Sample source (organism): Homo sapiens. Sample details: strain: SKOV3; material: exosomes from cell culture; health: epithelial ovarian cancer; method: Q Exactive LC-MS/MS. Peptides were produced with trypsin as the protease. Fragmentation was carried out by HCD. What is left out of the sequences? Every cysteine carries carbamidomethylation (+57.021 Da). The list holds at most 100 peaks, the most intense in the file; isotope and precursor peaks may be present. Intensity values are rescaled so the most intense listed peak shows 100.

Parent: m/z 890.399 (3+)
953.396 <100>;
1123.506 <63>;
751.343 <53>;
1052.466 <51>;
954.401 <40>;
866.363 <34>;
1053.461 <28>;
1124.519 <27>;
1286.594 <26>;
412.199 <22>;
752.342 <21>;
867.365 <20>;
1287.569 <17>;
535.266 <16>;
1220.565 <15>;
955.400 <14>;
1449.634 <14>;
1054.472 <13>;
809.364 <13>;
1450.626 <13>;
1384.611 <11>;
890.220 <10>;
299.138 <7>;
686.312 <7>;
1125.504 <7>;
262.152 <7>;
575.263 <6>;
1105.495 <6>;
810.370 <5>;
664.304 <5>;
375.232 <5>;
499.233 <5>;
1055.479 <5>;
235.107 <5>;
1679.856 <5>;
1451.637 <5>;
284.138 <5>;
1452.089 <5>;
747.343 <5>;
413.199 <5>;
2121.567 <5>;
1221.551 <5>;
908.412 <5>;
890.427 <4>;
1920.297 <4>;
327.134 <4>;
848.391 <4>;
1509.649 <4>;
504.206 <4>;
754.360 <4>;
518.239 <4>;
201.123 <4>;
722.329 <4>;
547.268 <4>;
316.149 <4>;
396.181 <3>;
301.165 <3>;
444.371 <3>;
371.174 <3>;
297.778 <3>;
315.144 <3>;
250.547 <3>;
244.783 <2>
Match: SLDGTTFSPWQYYAVSDSECLSR - high, 99%
Cleavages seen: 16 of 22 | Protein match: Laminin subunit alpha-1 (LAMA1, P25391) | Position in protein: 140-162 | Protein's organism: Homo sapiens
Fragment assignments: [(201.123, "b2"), (235.107, "int(FS)"), (262.152, "y2"), (284.138, "int(PW)"), (299.138, "int(YY-CO)"), (315.144, "int(WQ)"), (316.149, "b3"), (327.134, "int(YY)"), (375.232, "y3"), (412.199, "int(PWQ)"), (413.199, "int(PWQ) M+1"), (499.233, "int(SPWQ)"), (518.239, "y4-NH3"), (535.266, "y4"), (547.268, "a6"), (575.263, "b6"), (664.304, "y5"), (722.329, "b7"), (751.343, "y6"), (752.342, "y6 M+1"), (809.364, "b8"), (810.370, "b8 M+1"), (866.363, "y7"), (867.365, "y7 M+1"), (953.396, "y8"), (954.401, "y8 M+1"), (955.400, "y8 M+2"), (1052.466, "y9"), (1053.461, "y9 M+1"), (1054.472, "y9 M+2"), (1055.479, "y9 M+3"), (1105.495, "y10-H2O"), (1123.506, "y10"), (1220.565, "b11"), (1286.594, "y11"), (1449.634, "y12"), (1450.626, "y12 M+1"), (1451.637, "y12 M+2")]